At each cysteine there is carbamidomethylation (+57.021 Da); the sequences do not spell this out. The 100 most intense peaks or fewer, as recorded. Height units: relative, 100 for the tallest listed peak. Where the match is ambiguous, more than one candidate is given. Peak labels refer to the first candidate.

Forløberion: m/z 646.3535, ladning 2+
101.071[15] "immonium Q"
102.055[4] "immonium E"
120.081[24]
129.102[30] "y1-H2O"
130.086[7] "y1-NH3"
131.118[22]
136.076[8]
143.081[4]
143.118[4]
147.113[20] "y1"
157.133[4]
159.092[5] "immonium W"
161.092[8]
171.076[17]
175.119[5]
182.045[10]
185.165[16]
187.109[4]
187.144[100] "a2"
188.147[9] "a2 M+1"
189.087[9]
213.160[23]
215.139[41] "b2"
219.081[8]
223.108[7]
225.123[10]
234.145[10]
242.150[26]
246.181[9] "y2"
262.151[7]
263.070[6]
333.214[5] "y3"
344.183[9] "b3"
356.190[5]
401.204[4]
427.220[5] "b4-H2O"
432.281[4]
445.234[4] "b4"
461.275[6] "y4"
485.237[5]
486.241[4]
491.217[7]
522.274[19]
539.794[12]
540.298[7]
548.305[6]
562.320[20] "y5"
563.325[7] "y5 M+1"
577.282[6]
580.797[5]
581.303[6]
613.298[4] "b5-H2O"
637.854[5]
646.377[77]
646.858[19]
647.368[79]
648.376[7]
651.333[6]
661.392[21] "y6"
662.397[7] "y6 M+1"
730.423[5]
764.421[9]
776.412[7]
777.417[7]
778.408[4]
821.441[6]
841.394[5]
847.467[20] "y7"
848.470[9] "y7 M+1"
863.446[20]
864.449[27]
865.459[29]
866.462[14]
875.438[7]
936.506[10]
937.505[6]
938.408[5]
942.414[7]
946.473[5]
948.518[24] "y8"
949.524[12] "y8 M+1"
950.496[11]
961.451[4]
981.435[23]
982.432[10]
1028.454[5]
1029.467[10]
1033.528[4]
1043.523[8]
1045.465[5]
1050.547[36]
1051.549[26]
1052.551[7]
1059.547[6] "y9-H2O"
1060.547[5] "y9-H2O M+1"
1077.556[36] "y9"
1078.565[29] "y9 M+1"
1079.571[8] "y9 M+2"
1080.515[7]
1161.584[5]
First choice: TLETWVTQSVK
Certainty: 90%
Modifications: none
Chemical formula: C58H94N14O19
Matched intensity: 36%
Backbone bonds with an ion: 9 of 10
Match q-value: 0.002
Protein match: Biosynthetic arginine decarboxylase (speA, A0A412YLS2)
Position in protein: 593-603
Protein's organism: Bacteroides intestinalis
Measured neutral mass: 1290.692 Da

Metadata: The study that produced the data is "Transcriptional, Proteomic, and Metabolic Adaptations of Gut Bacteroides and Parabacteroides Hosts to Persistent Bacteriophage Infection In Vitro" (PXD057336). Proteins were cut into peptides with trypsin. Precursors were fragmented using HCD; instrument: Orbitrap Exploris 480.